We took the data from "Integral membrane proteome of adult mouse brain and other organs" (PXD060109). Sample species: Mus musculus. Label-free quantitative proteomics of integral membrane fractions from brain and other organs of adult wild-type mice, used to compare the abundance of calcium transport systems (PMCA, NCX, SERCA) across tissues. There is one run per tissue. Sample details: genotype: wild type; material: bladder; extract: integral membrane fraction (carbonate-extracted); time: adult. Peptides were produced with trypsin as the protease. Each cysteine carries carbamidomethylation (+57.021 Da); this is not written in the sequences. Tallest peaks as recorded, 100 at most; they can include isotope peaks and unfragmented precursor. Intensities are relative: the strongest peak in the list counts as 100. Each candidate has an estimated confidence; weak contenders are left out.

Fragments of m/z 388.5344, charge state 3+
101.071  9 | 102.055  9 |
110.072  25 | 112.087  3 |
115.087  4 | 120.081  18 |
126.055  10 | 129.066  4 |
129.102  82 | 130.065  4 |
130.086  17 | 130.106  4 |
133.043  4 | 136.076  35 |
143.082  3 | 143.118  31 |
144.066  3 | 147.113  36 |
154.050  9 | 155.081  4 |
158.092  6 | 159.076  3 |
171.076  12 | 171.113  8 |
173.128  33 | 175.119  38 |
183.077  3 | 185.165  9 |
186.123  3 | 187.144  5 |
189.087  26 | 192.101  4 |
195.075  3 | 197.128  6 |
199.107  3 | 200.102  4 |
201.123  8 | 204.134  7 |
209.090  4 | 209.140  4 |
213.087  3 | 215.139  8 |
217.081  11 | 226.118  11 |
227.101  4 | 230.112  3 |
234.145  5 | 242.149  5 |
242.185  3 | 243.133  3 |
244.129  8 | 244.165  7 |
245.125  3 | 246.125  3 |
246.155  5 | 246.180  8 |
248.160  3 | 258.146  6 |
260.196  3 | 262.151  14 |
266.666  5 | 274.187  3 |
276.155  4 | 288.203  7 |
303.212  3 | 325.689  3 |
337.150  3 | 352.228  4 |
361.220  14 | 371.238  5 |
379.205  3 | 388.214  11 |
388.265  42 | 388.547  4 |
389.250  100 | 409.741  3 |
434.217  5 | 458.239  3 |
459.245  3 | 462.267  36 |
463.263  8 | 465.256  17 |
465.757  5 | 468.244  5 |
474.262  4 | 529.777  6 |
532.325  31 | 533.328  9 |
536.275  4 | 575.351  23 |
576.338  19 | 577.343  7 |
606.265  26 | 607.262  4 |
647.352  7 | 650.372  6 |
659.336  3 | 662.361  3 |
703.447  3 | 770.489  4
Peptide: SEEDKLTVSR (very high)
PTMs: none | Formula: C47H82N14O20 | Calculated mass: 1162.5830 Da | Share of listed intensity explained: 21% | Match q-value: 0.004 | From protein: ATP synthase F(1) complex catalytic subunit beta, mitochondrial (Atp5f1b, P56480) | Taxon: Mus musculus | Precursor neutral mass: 1162.581 Da | Peptide ends: one end was not made by the enzyme | Stretches of unproven order: S1-E2
Peak annotations: 175.119 y_1, 262.151 y_2, 361.220 y_3, 462.267 y_4, 575.351 y_5, 703.447 y_6, 352.228 y_6++, 409.741 y_7++, 474.262 y_8++, 217.081 b_2, 158.092 y_1-NH3, 245.125 y_2-NH3, 465.256 y_8-H2O++, 529.777 y_9-H2O++, 189.087 a_2, 102.055 immonium E, 112.087 immonium R-NH3, 465.757 y_8-H2O++ isotope